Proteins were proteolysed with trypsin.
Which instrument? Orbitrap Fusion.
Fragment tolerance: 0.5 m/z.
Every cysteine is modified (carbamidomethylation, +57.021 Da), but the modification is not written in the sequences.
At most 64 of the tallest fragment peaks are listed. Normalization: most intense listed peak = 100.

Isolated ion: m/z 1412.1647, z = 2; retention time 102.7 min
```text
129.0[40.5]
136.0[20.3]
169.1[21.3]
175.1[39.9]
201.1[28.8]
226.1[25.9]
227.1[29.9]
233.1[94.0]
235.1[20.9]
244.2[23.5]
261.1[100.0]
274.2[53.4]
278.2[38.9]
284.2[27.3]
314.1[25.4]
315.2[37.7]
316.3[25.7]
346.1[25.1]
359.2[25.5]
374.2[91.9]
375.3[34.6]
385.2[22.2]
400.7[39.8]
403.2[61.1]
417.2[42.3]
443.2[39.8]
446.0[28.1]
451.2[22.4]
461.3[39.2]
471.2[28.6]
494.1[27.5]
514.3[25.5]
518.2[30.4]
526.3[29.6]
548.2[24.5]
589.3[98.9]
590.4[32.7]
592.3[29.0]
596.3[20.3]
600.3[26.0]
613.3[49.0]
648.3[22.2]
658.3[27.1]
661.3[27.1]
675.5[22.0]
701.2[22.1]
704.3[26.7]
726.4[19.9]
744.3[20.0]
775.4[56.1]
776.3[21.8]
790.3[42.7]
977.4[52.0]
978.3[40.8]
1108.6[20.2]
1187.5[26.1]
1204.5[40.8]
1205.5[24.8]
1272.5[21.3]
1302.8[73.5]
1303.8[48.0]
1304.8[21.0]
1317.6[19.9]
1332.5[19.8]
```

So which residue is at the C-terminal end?
Residue: arginine (R).

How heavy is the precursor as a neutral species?
Take the m/z, subtract 1.00728, multiply what remains by 2, and you get 2822.315 Da.

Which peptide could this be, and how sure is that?
FAPYLSAGSNPWGASINLSDADADEVR (confidence 99%)

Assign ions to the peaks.
589.3 (y5); 403.2 (y3); 775.4 (y7); 274.2 (y2); 977.4 (y9); 978.3 (y9 iso1); 1204.5 (y11); 175.1 (y1); 461.3 (b4-H2O); 590.4 (y5 iso1); 518.2 (y4); 592.3 (b5); 201.1 (b2-H2O); 661.3 (b6-H2O); 704.3 (y6); 1187.5 (y11-NH3); 1205.5 (y11 iso1); 451.2 (a4); 385.2 (y3-H2O); 776.3 (y7 iso1); 136.0 (Imm-Y); 1317.6 (y12)

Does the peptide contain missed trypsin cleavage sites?
None present.

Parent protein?
Malto-oligosyltrehalose trehalohydrolase (treZ, I7G8P5), residues 196 to 222.

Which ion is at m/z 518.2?
At m/z 518.2: y4, corresponding to the last 4 residues (DEVR), charge 1+.